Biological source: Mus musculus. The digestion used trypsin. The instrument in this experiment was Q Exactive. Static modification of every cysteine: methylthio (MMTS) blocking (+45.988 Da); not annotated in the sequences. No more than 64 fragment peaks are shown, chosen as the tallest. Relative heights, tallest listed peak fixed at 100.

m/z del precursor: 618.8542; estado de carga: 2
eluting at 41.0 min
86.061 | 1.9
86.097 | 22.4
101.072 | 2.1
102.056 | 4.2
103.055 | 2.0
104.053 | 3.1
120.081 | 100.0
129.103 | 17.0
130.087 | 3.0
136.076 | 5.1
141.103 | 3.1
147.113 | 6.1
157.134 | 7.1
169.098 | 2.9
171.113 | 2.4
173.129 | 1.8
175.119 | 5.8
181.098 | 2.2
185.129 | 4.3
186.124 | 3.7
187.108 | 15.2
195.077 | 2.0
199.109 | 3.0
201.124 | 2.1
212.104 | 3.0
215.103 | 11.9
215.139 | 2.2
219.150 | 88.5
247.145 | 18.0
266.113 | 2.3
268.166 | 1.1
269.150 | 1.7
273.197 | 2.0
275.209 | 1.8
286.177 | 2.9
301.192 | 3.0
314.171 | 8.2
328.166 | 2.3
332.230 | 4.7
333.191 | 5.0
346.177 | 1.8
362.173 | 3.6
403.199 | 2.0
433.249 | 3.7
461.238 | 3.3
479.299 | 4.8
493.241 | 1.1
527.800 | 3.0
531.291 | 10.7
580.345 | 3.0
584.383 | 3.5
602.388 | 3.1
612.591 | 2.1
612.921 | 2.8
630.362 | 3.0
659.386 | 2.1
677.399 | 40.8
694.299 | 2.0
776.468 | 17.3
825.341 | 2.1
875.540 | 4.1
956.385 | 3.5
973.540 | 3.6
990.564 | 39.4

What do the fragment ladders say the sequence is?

Precursor m/z = 618.8542, charge = 2+, neutral mass = 1235.694 Da.

y ions in order from the C-terminus, measured from water plus a proton (19.018):
y1 147.113: +128.095 = K
y2 275.209: +128.096 = K
y3 332.230: +57.021 = G
y4 479.299: +147.069 = F
y5 580.345: +101.046 = T
y6 677.399: +97.054 = P
y7 776.468: +99.069 = V
y8 875.540: +99.072 = V
y9 990.564: +115.024 = maybe D
MH+ - last y ion: 246.14 = a mass that would fit F + V

In the b series, reading runs from the N-terminus and begins at a proton (1.007):
b2 247.145: +246.138 = a mass that would fit F + V
b3 362.173: +115.028 = maybe D
b4 461.238: +99.065 = V

That gives [gap 246.138][gap 115.028]VVPTFGKK; these steps do not settle the rest.

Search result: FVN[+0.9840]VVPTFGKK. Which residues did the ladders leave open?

246.138: FV, 246.137 by calculation
115.028: N[+0.9840], 115.027 by calculation
Total: 1235.691 Da calculated, 1235.694 Da from the precursor.

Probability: 0.99
Fragment ions:
120.081: imm(F)
129.103: y1-18
130.087: y1-17
147.113: y1
171.113: internal PT-28
181.098: internal PT-18
186.124: internal GK
187.108: internal VN[+0.9840]-28
199.109: internal PT
215.103: internal VN[+0.9840]
219.150: a2
247.145: b2
275.209: y2
314.171: internal VN[+0.9840]V
328.166: internal PTF-18
332.230: y3
333.191: internal FGK
346.177: internal PTF
362.173: b3
403.199: internal PTFG
433.249: a4
461.238: b4
479.299: y4
531.291: internal PTFGK
580.345: y5
659.386: y6-18
677.399: y6
776.468: y7
875.540: y8
973.540: y9-17
990.564: y9